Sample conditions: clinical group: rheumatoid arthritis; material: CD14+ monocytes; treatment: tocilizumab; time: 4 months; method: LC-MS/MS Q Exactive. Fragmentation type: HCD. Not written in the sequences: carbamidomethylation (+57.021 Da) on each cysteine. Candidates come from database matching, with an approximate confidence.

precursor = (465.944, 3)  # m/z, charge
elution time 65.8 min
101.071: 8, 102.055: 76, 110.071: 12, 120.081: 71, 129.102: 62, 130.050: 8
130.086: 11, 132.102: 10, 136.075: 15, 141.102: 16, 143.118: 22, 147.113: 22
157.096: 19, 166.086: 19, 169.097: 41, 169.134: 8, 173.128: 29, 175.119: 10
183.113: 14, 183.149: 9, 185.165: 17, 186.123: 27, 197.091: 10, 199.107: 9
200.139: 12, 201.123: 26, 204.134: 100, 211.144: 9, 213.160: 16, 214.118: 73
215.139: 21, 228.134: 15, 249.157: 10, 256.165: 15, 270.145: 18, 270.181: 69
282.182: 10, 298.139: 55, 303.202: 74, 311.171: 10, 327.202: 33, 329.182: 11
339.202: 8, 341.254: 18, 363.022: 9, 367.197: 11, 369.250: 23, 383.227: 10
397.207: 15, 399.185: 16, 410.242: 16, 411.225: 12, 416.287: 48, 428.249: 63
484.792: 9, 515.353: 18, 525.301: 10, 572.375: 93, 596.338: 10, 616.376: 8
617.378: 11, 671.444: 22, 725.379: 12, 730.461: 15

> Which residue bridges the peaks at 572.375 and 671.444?
The interval measures 99.069 and matches valine (V), residue mass 99.068.

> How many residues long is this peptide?
14 amino acid residues.

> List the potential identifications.
VNITPAEVGVLVGK (99%)

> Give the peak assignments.
147.113 y1; 204.134 y2; 303.202 y3; 416.287 y4; 515.353 y5; 572.375 y6; 671.444 y7; 484.792 y10++; 214.118 b2; 327.202 b3; 428.249 b4; 525.301 b5; 596.338 b6; 725.379 b7; 129.102 y1-H2O; 130.086 y1-NH3; 197.091 b2-NH3; 410.242 b4-H2O; 411.225 b4-NH3; 186.123 a2; 141.102 internal PA-CO; 157.096 internal VG; 169.097 internal PA; 185.165 internal VL-CO; 199.107 internal TP; 200.139 internal NI-CO; 213.160 internal VL; 215.139 internal IT; 228.134 internal NI; 256.165 internal VGV; 270.145 internal TPA; 270.181 internal GVL; 298.139 internal PAE; 311.171 internal NIT-H2O; 329.182 internal NIT; 369.250 internal VGVL; 383.227 internal ITPA; 397.207 internal PAEV; 399.185 internal TPAE; 102.055 imm(E)

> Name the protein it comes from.
Profilin-1 (PFN1, P07737), residues 41 to 54.

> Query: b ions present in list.
b2, b3, b4, b5, b6 and b7.